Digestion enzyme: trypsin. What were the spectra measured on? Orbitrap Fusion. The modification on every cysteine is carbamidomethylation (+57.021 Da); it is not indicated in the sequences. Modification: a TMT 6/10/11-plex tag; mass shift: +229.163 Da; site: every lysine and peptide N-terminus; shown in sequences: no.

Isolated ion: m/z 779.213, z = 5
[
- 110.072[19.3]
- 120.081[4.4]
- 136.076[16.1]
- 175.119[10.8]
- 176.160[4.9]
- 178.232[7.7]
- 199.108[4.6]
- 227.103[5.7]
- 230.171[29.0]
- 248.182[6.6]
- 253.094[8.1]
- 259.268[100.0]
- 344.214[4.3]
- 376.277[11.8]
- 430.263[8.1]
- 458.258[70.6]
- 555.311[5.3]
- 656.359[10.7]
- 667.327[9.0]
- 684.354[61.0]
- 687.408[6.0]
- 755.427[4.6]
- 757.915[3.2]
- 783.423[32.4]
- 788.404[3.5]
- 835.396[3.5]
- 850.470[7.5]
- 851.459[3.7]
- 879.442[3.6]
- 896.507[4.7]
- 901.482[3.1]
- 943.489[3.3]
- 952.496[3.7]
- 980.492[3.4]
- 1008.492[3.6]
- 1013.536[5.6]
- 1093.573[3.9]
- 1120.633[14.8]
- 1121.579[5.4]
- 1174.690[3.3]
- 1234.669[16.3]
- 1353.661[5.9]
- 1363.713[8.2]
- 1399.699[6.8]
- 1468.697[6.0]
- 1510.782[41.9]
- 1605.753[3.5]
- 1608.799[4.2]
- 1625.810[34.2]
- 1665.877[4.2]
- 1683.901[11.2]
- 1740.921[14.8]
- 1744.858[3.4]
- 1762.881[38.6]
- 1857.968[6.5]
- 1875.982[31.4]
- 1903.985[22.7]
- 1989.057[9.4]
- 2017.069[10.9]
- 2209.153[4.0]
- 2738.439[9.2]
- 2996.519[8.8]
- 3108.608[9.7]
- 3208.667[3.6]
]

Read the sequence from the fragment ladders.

Precursor at m/z 779.213 and 5+, hence neutral mass 3891.029 Da.

y ladder as read from the C-terminus, with water plus a proton (19.018) as the base:
y1 175.119: +156.101 = R
y 1120.633: +945.514 = an unread stretch
y 1234.669: +114.036 = N
y 1363.713: +129.044 = E
y 1510.782: +147.069 = F
y 1625.810: +115.028 = D
y 1762.881: +137.071 = H
y 1989.057: +226.176 = perhaps L/I + L/I
y 2738.439: +749.382 = an unread stretch
y 2996.519: +258.080 = perhaps E + E
y 3208.667: +212.148 = a gap that may be L/I + V (this step gives no order)
Step from the last y ion to MH+: 683.37 = an unread stretch

b ions, from the N-terminus, starting at a proton (1.007):
b 344.214: +343.207 = perhaps N, or G + G, after taking off the terminal +229.16
b 458.258: +114.044 = N
b 555.311: +97.053 = P
b 684.354: +129.043 = E
b 783.423: +99.069 = V
b 896.507: +113.084 = L/I
b 1683.901: +787.394 = an unread stretch
b 1740.921: +57.020 = G
b 1903.985: +163.064 = Y
b 2017.069: +113.084 = L/I

Given the precursor mass, the b ion at 1683.901 and the y ion at 2738.439 break bonds that are 529.30 apart: an unread stretch
Given the precursor mass, the b ion at 2017.069 and the y ion at 1762.881 break bonds that are 113.09 apart: L/I

Reading, N- to C-terminus: (343.207 Da)NPEVL(258.080 Da)(529.30 Da)GYLLHDFEN(945.514 Da)R (unresolved stretches are given as masses). Read L as L or I.

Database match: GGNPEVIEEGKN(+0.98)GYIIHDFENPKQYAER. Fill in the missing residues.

- (+229.16)-GG: calculated 343.206, observed 343.207
- EE: calculated 258.085, observed 258.080
- GK(+229.16)N(+0.98): calculated 529.306, observed 529.30
- PK(+229.16)QYAE: calculated 945.512, observed 945.514
Total: 3891.005 Da calculated, 3891.029 Da from the precursor.

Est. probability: 98%
Matched peaks:
175.119 → y1
1120.633 → y7
1234.669 → y8
1363.713 → y9
1510.782 → y10
1625.810 → y11
1762.881 → y12
1989.057 → y14
2738.439 → y19
2996.519 → y21
3208.667 → y23
344.214 → b2
458.258 → b3
555.311 → b4
684.354 → b5
783.423 → b6
896.507 → b7
1683.901 → b12
1740.921 → b13
1903.985 → b14
952.496 → b14++
2017.069 → b15
1608.799 → y11-NH3
1744.858 → y12-H2O
667.327 → b5-NH3
1665.877 → b12-H2O
943.489 → b14-H2O++
430.263 → a3
656.359 → a5
755.427 → a6
1875.982 → a14
199.108 → internal PE-CO
227.103 → internal PE
253.094 → internal HD
110.072 → H immonium
120.081 → F immonium
136.076 → Y immonium
230.171 → tag ion